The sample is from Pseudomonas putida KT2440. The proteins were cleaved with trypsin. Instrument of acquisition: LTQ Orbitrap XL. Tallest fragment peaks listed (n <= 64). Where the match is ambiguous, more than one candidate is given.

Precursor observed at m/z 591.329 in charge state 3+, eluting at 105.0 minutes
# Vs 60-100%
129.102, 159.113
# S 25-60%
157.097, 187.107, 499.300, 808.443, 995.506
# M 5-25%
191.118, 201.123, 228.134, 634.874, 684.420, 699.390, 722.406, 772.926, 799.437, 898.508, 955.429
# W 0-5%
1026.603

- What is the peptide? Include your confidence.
  GVAFEEIKVDGKPQVR 99%

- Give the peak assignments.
  129.10 -> a2, 157.10 -> b2, 228.13 -> b3, 499.30 -> y4, 634.87 -> y11++, 684.42 -> y6, 699.39 -> y12++, 772.93 -> y13++, 799.44 -> y7, 808.44 -> y14++, 898.51 -> y8, 1026.60 -> y9